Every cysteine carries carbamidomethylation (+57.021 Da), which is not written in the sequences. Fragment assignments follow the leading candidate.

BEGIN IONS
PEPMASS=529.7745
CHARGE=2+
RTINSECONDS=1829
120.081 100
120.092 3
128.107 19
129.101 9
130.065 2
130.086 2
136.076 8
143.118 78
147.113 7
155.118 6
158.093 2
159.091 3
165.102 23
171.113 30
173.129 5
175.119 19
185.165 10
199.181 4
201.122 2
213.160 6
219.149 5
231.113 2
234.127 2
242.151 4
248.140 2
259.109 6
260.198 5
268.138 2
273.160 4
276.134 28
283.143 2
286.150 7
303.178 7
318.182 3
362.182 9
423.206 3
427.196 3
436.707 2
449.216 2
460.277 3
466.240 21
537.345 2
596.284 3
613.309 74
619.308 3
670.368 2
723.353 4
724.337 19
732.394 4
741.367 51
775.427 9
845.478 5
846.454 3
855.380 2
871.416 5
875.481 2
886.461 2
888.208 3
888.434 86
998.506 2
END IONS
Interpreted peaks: 175.119 -> y1 +R, 303.178 -> y2 +Q, 466.240 -> y3 +Y, 613.309 -> y4 +F, 741.367 -> y5 +Q, 888.434 -> y6 +F, 171.113 -> b2 +AV, 318.182 -> b3 +F, 158.093 -> y1-NH3, 286.150 -> y2-NH3, 449.216 -> y3-NH3, 596.284 -> y4-NH3, 724.337 -> y5-NH3, 871.416 -> y6-NH3, 143.118 -> a2, 248.140 -> int FQ-CO, 276.134 -> int FQ, 120.081 -> imm F, 136.076 -> imm Y
Plausible peptides:
* AVFQFYQR | confident
Formula: C51H71N13O12; Theoretical neutral mass: 1057.5345 Da; Cleavages seen: 6 of 7; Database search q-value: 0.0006; Protein match: Dual specificity protein phosphatase 23 (DUSP23, Q9BVJ7); Residues: 141-148; Protein's organism: Homo sapiens; Neutral mass: 1057.534 Da; Residues whose order the peaks leave open: A1-V2

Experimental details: Sampled organism(s): Homo sapiens. Recorded for this sample: strain: A431; treatment: BH3-mimetic cocktail (ABT-737 plus S63845); dose: 2.5 µM ABT-737, 0.5 µM S63845. Protein digestion was performed with trypsin. Instrument and fragmentation method: Orbitrap Eclipse, HCD.